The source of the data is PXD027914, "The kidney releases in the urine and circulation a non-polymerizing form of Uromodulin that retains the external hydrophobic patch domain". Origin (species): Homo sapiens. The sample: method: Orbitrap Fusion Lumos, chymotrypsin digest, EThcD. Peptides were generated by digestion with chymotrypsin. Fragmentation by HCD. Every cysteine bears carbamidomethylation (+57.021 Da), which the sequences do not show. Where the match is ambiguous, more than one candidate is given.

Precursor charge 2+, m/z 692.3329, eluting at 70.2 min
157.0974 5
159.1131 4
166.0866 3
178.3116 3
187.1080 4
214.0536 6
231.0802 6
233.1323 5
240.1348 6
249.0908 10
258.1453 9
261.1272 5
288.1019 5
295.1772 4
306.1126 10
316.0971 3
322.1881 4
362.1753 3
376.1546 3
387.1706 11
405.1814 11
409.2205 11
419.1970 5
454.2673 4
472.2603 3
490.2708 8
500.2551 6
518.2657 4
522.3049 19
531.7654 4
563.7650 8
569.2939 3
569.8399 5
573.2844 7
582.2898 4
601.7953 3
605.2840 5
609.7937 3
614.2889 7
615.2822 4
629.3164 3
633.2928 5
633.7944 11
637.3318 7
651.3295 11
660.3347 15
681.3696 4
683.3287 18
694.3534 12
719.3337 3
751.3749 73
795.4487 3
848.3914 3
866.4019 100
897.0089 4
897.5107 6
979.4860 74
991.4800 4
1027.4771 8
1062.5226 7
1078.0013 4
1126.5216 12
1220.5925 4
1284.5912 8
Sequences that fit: {"VGTM[Oxidation]LDGGDLSRF": "99%"}
Chemical formula: C58H94N16O21S | Error: +0.9 ppm | Explained intensity: 85% | Bonds covered: 12 of 12 | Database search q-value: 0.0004 | From protein: Uromodulin (UMOD, P07911) | Residues: 487-499 | Protein's organism: Homo sapiens | Measured neutral mass: 1382.651 Da
Peaks accounted for: 866.4019 [y8], 979.4860 [y9], 751.3749 [y7], 522.3049 [y4], 683.3287 [parent-H2O++], 660.3347 [parent-CH4SO++], 1126.5216 [y10], 694.3534 [y6], 405.1814 [b4], 387.1706 [b4-H2O], 633.7944 [y12-H2O++], 409.2205 [y3], 306.1126 [internal-GTM[Oxidation]], 249.0908 [internal-TM[Oxidation]], 258.1453 [b3], 490.2708 [a5], 1284.5912 [y12], 563.7650 [y10++], 1062.5226 [y10-CH4SO], 614.2889 [y11++], 637.3318 [y5], 231.0802 [internal-TM[Oxidation]-H2O], 240.1348 [b3-H2O], 500.2551 [b5-H2O], 419.1970 [internal-GTM[Oxidation]L], 288.1019 [internal-GTM[Oxidation]-H2O], 633.2928 [b6], 605.2840 [y11-H2O++], 233.1323 [internal-M[Oxidation]L-CO], 157.0974 [b2], 261.1272 [internal-M[Oxidation]L], 531.7654 [y10-CH4SO++], 322.1881 [y2], 582.2898 [y11-CH4SO++], 454.2673 [b5-CH4SO], 1220.5925 [y12-CH4SO], 518.2657 [b5], 615.2822 [b6-H2O], 376.1546 [internal-M[Oxidation]LD], 362.1753 [internal-TM[Oxidation]L], 569.2939 [b6-CH4SO], 848.3914 [y8-H2O], 609.7937 [b12++], 166.0866 [y1]